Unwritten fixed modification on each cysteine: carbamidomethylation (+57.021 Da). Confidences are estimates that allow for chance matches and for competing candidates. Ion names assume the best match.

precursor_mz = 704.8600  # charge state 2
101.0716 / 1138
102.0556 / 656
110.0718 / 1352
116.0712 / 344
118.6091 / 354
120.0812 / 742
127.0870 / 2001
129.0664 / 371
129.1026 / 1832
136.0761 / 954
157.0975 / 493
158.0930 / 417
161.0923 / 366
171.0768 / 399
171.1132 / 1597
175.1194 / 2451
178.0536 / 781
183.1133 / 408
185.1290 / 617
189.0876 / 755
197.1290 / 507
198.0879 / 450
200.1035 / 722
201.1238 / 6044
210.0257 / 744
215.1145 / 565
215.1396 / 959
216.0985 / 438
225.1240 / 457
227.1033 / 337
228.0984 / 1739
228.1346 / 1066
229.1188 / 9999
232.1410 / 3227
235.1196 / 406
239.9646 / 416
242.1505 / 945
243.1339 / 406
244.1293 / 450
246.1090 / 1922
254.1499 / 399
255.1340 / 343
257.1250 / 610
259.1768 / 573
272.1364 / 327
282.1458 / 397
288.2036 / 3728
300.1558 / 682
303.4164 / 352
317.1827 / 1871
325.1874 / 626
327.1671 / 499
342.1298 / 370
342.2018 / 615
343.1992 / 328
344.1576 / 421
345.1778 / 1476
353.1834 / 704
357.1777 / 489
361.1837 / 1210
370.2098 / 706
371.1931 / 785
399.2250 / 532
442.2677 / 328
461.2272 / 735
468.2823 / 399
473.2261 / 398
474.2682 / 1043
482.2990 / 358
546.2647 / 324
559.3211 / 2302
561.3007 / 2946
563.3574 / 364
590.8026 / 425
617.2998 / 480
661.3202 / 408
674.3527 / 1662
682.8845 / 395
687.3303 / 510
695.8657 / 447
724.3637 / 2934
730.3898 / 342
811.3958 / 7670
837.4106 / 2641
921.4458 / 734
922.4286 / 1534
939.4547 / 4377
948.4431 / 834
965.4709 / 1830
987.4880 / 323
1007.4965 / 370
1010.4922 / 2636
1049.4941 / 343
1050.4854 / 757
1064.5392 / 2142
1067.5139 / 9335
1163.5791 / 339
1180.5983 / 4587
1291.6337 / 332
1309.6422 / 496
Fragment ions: y1 +R = 175.1194, y2 +G = 232.1410, y3 +E = 361.1837, y4 +L = 474.2682, y5 +S = 561.3007, y6 +Y = 724.3637, y7 +S = 811.3958, y8 +Q = 939.4547, y9 +A = 1010.4922, y10 +G = 1067.5139, y11 +L = 1180.5983, y11(2+) = 590.8026, y12 +E = 1309.6422, b2 +VE = 229.1188, b3 +L = 342.2018, b4 +G = 399.2250, y1-NH3 = 158.0930, y2-NH3 = 215.1145, y3-NH3 = 344.1576, y8-H2O = 921.4458, y8-NH3 = 922.4286, y8-H2O(2+) = 461.2272, y10-H2O = 1049.4941, y10-NH3 = 1050.4854, y11-NH3 = 1163.5791, y12-H2O = 1291.6337, a2 = 201.1238, int. GA = 129.0664, int. LG = 171.1132, int. QS-H2O = 198.0879, int. AQ = 200.1035, int. EL-CO = 215.1396, int. QS = 216.0985, int. EL-H2O = 225.1240, int. LGA = 242.1505, int. EL = 243.1339, int. GAQ = 257.1250, int. ELG-H2O = 282.1458, int. ELG = 300.1558, int. LGAQ = 370.2098, int. ELGA = 371.1931, immonium Q = 101.0716, immonium E = 102.0556, immonium Y = 136.0761
ID: VELGAQSYSLEGR
P(correct): 0.99
Error: +4.3 ppm
Share of listed intensity explained: 63%
Bonds covered: 12 of 12
Source protein: Multidrug efflux system protein (acrB, A0A0S4KMK0)
Protein positions: 270-282
Protein's organism: Candidatus Nitrospira
Order not fixed by the main ion series: none

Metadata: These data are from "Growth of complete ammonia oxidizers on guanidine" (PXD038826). In terms of species, the sample is from Candidatus Nitrospira inopinata. Proteins were cut into peptides with trypsin. Spectra were recorded on Q Exactive HF using HCD fragmentation.